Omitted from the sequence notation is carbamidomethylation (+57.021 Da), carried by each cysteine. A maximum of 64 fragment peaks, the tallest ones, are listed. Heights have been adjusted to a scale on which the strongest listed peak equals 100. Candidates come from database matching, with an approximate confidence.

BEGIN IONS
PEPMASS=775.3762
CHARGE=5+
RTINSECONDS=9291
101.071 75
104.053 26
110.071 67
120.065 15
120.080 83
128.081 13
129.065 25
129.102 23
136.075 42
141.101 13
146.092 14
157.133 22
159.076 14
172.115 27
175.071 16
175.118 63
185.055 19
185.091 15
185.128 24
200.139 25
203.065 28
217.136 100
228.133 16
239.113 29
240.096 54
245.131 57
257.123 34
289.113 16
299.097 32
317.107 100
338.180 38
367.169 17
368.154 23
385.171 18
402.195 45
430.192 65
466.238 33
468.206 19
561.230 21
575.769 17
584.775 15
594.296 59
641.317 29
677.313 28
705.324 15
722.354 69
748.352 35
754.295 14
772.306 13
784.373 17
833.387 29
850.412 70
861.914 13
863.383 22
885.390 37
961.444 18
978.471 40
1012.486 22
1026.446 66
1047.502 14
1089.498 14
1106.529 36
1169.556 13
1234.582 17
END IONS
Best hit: DSNIMIAPSGTDHHQLLHTNQQSLQQQQQQQYR
How sure: 0.90
Elemental formula: C161H254N54O56S
Explained intensity: 67%
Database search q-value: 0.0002
Precursor neutral mass: 3871.845 Da
Stretches of unproven order: D1-S2, I6-L24
Ion assignments: 101.071 [immonium Q] | 104.053 [immonium M] | 110.071 [immonium H] | 136.075 [immonium Y] | 157.133 [IA-CO internal] | 159.076 [GT internal] | 175.071 [a2+] | 175.118 [y1+] | 185.055 [b2-H2O+] | 185.091 [PS internal] | 185.128 [IA internal] | 200.139 [NI-CO internal] | 203.065 [b2+] | 217.136 [IM-CO internal] | 228.133 [NI internal] | 239.113 [HT internal] | 245.131 [IM internal] | 257.123 [QQ internal] | 289.113 [a3+] | 299.097 [b3-H2O+] | 317.107 [b3+] | 338.180 [y2+] | 402.195 [a4+] | 430.192 [b4+] | 466.238 [y3+] | 561.230 [b5+] | 594.296 [y4+] | 705.324 [y5-NH3+] | 722.354 [y5+] | 833.387 [y6-NH3+] | 850.412 [y6+] | 961.444 [y7-NH3+] | 978.471 [y7+] | 1089.498 [y8-NH3+] | 1106.529 [y8+] | 1234.582 [y9+]

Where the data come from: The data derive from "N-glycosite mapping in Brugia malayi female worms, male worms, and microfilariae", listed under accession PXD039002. The sample was obtained from Brugia malayi. Recorded for this sample: material: whole worms; time: adult male; treatment: PNGase F deglycosylation in 18O water; extract: total tryptic peptides (no enrichment). The peptides result from digestion with trypsin. The peptides were measured on Q Exactive.